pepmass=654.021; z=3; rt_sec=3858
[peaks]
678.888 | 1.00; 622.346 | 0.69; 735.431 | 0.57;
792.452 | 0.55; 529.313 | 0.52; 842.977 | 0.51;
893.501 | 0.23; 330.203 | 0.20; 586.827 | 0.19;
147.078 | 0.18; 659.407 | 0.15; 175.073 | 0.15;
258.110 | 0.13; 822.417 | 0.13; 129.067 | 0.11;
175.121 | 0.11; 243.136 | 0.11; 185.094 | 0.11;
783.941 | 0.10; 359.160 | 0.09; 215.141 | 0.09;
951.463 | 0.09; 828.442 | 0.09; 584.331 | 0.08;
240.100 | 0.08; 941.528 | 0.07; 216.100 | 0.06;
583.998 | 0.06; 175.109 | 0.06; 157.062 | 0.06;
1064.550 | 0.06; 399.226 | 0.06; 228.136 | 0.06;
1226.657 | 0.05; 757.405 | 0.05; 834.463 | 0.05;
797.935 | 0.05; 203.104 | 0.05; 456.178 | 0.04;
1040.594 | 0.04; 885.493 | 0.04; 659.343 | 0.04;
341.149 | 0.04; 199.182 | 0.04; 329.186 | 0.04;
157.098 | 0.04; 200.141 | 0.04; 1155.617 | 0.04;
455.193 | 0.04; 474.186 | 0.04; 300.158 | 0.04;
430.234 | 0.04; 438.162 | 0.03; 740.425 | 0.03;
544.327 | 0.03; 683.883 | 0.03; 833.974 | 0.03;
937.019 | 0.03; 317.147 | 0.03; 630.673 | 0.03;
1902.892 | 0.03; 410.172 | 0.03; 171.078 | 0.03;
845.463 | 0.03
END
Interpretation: SSTTNLIADVLADTINRR
How sure: very high
Chemical formula: C81H142N26O30; Explained intensity: 82%; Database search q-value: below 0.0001; Observed mass: 1959.041 Da; Order taken from the database: V10-L11, A12-D13, T14-R17
Peak labels: 175.121 = y1 +R | 330.203 = y5²⁺ | 845.463 = y7 +AD | 529.313 = y9²⁺ +VL | 586.827 = y10²⁺ +D | 622.346 = y11²⁺ +A | 678.888 = y12²⁺ +I | 735.431 = y13²⁺ +L | 792.452 = y14²⁺ +N | 842.977 = y15²⁺ +T | 893.501 = y16²⁺ +T | 937.019 = y17²⁺ +S | 175.073 = b2 +SS | 757.405 = y6-NH3 | 828.442 = y7-NH3 | 941.528 = y8-NH3 | 1040.594 = y9-NH3 | 1155.617 = y10-NH3 | 1226.657 = y11-NH3 | 783.941 = y14-NH3²⁺ | 833.974 = y15-H2O²⁺ | 834.463 = y15-NH3²⁺ | 157.062 = b2-H2O | 258.110 = b3-H2O | 359.160 = b4-H2O | 474.186 = b5-NH3 | 147.078 = a2 | 175.109 = int(TT-CO) | 185.094 = int(TT-H2O) | 200.141 = int(NL-CO) | 203.104 = int(TT) | 215.141 = int(TI) | 216.100 = int(TN) | 228.136 = int(NL) | 300.158 = int(IAD) | 317.147 = int(TTN) | 329.186 = int(TNL) | 399.226 = int(IADV) | 430.234 = int(TTNL)

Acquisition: Peptides were produced with trypsin as the protease. MS instrument: Orbitrap Exploris 480 | fragmentation: HCD.